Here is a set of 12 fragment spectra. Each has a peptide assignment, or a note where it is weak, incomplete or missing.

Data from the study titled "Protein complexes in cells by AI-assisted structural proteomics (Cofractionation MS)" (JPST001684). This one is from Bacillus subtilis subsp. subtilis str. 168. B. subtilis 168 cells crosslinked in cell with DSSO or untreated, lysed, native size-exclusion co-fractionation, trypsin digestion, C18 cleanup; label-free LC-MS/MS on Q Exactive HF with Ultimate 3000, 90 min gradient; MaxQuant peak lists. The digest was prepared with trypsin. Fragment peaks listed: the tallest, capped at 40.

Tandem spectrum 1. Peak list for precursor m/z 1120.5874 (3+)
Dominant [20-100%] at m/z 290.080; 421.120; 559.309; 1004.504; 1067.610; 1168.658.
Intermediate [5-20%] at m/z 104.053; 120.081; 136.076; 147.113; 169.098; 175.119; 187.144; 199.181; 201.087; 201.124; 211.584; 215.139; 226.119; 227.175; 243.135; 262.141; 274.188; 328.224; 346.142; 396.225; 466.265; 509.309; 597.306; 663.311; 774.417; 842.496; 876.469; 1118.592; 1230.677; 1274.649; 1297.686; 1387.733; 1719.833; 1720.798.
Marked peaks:
147.113  y1
262.141  y2
559.309  y5
842.496  y8
1067.610  y11
1168.658  y12
1297.686  y13
227.175  b2
328.224  b3
774.417  b7
1274.649  b13
1387.733  b14
199.181  a2
169.098  PA internal
187.144  IT-CO internal
201.087  AE internal
201.124  SI internal
215.139  IT internal
226.119  PGA internal
243.135  LE internal
396.225  PGAGL internal
509.309  PGAGLL internal
104.053  imm. M
120.081  imm. F
Putative peptide: IITPAMFAATADAIAEM[Oxidation]VDLETPGAGLLPSIDK as its M+1 isotope
Match confidence: 90%

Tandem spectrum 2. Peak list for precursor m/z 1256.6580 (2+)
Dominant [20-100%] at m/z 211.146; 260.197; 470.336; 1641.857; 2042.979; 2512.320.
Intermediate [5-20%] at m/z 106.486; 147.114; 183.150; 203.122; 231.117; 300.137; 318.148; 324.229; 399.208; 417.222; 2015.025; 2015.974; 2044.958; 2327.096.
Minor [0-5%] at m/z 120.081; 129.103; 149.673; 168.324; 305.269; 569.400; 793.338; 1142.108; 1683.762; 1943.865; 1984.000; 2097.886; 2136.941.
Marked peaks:
147.114  y1
260.197  y2
470.336  y4
569.400  y5
1641.857  y14
231.117  b2
318.148  b3
417.222  b4
1683.762  b15
2042.979  b18
129.103  y1-H2O
300.137  b3-H2O
399.208  b4-H2O
203.122  a2
2512.320  p
183.150  PI-CO internal
211.146  PI internal
324.229  PII internal
120.081  imm. F
Putative peptide: MVSVIQNVPTNFDTDLFVPIIK with a sodium ion in place of a proton (+21.982 Da) (unlocalised)
Match confidence: 40%

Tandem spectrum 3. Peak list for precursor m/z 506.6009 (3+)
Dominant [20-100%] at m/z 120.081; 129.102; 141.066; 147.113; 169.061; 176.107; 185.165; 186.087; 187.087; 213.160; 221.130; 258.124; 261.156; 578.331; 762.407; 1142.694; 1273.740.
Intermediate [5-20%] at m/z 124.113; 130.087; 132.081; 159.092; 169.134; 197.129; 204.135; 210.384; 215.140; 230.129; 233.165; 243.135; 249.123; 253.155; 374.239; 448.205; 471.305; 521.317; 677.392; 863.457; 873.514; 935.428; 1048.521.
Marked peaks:
147.113  y1
448.205  y4
935.428  y8
1048.521  y9
213.160  b2
129.102  y1-H2O
130.087  y1-NH3
185.165  a2
159.092  imm. W
Putative peptide: VIAWLEETKN[Deamidated]GEK
Match confidence: 80%

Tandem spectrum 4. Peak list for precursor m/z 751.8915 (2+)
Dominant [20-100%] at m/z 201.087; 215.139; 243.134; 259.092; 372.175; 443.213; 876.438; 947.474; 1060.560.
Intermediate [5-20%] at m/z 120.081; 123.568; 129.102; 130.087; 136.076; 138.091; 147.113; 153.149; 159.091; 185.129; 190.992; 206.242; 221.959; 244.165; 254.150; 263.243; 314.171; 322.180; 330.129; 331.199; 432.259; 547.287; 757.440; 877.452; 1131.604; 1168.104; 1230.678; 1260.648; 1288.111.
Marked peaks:
147.113  y1
432.259  y3
547.287  y4
876.438  y7
947.474  y8
1060.560  y9
1131.604  y10
1260.648  y11
243.134  b2
372.175  b3
443.213  b4
129.102  y1-H2O
130.087  y1-NH3
215.139  a2
185.129  AL internal
201.087  EA internal
259.092  EE internal
314.171  EAL internal
330.129  EEA internal
159.091  imm. W
Putative peptide: LEEALASVE[Methyl]DWVK
Match confidence: 85%

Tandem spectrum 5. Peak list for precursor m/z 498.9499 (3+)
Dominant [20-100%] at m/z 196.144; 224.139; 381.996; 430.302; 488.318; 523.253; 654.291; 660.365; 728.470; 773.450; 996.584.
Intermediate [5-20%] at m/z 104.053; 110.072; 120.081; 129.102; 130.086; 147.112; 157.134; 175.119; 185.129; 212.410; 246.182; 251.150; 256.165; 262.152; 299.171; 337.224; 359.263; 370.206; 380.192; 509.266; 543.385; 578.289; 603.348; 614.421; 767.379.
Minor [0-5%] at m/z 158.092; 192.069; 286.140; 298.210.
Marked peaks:
147.112  y1
246.182  y2
359.263  y3
430.302  y4
543.385  y5
614.421  y6
728.470  y7
251.150  b2
380.192  b3
523.253  b4
654.291  b5
767.379  b6
129.102  y1-H2O
130.086  y1-NH3
256.165  ALA internal
298.210  LAI internal
299.171  INA internal
370.206  NALA internal
104.053  imm. M
110.072  imm. H
Putative peptide: IHEE[Methyl]MINALAIVK
Match confidence: 85%
Lower-ranked matches: IHE[Methyl]EMINALAIVK [5%]
Localization is not certain.

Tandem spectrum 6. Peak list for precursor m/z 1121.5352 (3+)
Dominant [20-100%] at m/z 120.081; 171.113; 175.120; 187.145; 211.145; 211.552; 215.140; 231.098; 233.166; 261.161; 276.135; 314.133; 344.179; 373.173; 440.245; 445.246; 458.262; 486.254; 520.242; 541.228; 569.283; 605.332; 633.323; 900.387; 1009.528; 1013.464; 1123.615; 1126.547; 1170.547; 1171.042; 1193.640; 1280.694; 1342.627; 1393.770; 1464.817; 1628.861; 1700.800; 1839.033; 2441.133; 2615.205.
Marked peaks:
175.120  y1
440.245  y3
569.283  y4
900.387  y7
1013.464  y8
1126.547  y9
1342.627  y11
1700.800  y15
1170.547  y21²⁺
2441.133  y22
2615.205  y23
171.113  b2
373.173  b4
486.254  b5
633.323  b6
276.135  y4-H2O²⁺
458.262  a5
605.332  a6
187.145  TI-CO internal
215.140  TI internal
233.166  IF-CO internal
261.161  IF internal
314.133  TPD internal
541.228  PDNVD internal
120.081  imm. F
1171.042  y21²⁺ 13C
Putative peptide: IGSDIFLC[+71.0371]TPDNVDVSGTISELISEDEHQR as its M+2 isotope
Match confidence: 80%
Lower-ranked matches: IGSDIFLC[+71.0371]TPDN[+0.9840]VDVSGTISELISEDEHQR as its M+1 isotope [10%]
A deamidated peptide is hard to tell from a heavier isotope of the unmodified one.

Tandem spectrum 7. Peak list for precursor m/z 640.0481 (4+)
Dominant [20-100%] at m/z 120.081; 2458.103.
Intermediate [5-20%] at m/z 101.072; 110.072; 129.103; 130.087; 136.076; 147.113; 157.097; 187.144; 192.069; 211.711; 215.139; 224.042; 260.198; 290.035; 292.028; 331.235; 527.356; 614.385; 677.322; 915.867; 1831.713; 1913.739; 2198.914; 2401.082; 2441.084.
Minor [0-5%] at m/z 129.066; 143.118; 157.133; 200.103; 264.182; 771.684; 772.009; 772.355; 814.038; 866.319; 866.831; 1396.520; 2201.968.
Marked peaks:
147.113  y1
260.198  y2
331.235  y3
527.356  y5
264.182  y5²⁺
614.385  y6
2401.082  y22
2458.103  y23
157.097  b2
1396.520  b13
130.087  y1-NH3
2441.084  y23-NH3
129.103  a2
129.066  GA internal
200.103  AQ internal
101.072  imm. Q
110.072  imm. H
120.081  imm. F
Putative peptide: VGAQNMHFEESGAFTGEISPVALK and a calcium ion in place of two protons (+37.947 Da), position not fixed by the fragments
Match confidence: 40%

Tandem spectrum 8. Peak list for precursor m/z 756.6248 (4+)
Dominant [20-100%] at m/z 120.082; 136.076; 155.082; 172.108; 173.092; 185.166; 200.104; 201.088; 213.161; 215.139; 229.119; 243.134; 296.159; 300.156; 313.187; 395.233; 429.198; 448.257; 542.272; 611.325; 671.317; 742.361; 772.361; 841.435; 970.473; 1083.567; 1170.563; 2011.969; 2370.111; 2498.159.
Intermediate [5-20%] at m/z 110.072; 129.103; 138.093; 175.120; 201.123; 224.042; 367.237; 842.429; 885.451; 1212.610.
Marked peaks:
175.120  y1
542.272  y4
671.317  y5
772.361  y6
885.451  y7
1170.563  y10
2011.969  y18
2370.111  y22
200.104  b2
313.187  b3
296.159  b3-NH3
395.233  b4-NH3
172.108  a2
300.156  IEG internal
110.072  imm. H
120.082  imm. F
Putative peptide: QALVIEGSDVLANHFGMAPGMLTEHE[Methyl]SR
Match confidence: 35%

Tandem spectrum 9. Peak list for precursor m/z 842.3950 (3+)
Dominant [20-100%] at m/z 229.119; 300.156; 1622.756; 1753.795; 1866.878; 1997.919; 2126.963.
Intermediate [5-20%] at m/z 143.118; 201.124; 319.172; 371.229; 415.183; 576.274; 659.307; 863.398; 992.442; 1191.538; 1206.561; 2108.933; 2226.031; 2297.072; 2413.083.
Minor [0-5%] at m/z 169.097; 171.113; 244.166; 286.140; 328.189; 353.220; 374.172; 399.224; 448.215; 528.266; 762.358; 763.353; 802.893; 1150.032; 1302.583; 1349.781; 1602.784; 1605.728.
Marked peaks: no assignments
Putative peptide: not identified

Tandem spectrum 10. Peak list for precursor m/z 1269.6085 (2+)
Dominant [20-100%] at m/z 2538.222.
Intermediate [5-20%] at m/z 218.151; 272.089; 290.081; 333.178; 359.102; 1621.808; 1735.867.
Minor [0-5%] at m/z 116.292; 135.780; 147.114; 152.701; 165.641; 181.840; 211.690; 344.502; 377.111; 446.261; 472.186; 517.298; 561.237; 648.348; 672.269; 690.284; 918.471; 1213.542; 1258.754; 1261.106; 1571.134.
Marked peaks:
147.114  y1
218.151  y2
333.178  y3
446.261  y4
517.298  y5
648.348  y6
918.471  y9
1213.542  y12
1621.808  y16
1735.867  y17
290.081  b2
377.111  b3
561.237  b5
690.284  b6
359.102  b3-H2O
472.186  b4-H2O
672.269  b6-H2O
1261.106  p-NH3²⁺
2538.222  p
Putative peptide: DC[Propionamide]SIAEINPLVVTGDGNVMALDAK with a sodium ion in place of a proton (+21.982 Da); the site is not settled
Match confidence: 40%

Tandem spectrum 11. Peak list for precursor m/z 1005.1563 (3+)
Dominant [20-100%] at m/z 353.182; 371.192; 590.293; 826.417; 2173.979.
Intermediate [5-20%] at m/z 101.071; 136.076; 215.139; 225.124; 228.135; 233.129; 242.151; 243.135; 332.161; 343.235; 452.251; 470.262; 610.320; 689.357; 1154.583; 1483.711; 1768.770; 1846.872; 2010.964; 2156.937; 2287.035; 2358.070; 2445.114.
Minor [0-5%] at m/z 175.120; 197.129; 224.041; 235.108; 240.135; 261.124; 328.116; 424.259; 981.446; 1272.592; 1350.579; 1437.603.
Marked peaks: no assignments
Putative peptide: none found

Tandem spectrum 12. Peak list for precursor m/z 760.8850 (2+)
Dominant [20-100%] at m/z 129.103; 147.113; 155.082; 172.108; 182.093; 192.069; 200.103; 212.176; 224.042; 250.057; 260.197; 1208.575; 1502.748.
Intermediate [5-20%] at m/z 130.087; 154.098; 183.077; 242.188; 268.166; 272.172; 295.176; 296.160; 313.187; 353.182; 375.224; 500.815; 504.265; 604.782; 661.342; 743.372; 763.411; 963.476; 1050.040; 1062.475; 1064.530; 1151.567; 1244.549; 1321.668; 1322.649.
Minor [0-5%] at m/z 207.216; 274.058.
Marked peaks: no assignments
Putative peptide: unknown